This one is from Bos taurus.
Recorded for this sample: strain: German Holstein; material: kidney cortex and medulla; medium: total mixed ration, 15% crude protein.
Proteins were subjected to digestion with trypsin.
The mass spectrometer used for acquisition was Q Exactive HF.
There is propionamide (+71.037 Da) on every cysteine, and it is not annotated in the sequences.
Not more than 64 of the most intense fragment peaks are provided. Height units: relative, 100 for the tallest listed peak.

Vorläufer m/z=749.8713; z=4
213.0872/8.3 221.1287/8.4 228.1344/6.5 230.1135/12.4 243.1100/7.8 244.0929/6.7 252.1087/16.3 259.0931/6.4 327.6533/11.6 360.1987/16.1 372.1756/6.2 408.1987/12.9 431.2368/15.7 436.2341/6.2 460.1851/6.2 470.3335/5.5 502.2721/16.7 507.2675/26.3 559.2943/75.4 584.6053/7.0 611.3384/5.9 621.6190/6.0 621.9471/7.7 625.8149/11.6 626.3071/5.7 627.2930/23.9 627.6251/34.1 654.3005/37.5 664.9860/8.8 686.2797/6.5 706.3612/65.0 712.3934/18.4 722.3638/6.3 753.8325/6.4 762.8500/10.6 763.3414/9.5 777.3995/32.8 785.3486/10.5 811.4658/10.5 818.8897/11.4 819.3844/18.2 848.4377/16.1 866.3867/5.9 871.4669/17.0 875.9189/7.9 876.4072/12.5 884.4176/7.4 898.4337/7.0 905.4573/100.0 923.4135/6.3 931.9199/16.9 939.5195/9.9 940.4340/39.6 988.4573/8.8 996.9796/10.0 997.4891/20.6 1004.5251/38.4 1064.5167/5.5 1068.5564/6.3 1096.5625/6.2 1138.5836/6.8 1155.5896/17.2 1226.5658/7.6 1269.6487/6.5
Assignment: NHGVVM[+15.9949]PDANKEN[+0.9840]TLNQLVGAAFGAAGQR
How sure: toss-up, 45%
Could also be: NHGVVM[+15.9949]PDAN[+0.9840]KENTLNQLVGAAFGAAGQR (toss-up, 40%); NHGVVM[+15.9949]PDANKENTLN[+0.9840]QLVGAAFGAAGQR (long shot, 5%)
Measured neutral mass: 2995.456 Da
Peak labels (first sequence): y3+ at 360.1987 | y4+ at 431.2368 | y5+ at 502.2721 | y6+ at 559.2943 | y7+ at 706.3612 | y8+ at 777.3995 | y9+ at 848.4377 | y10+ at 905.4573 | y11+ at 1004.5251 | b2+ at 252.1087 | b4+ at 408.1987 | b5+ at 507.2675 | b6+ at 654.3005 | b6++ at 327.6533 | b8+ at 866.3867 | b15++ at 819.3844 | b16++ at 876.4072 | b16+++ at 584.6053 | b17++ at 940.4340 | b17+++ at 627.2930 | b18++ at 996.9796 | b18+++ at 664.9860 | b14-H2O++ at 753.8325 | b17-NH3++ at 931.9199 | b18-NH3++ at 988.4573 | a6+ at 626.3071 | int. PD at 213.0872 | int. LN at 228.1344 | int. NQ at 243.1100 | b17+++ isotope at 627.6251 | b18++ isotope at 997.4891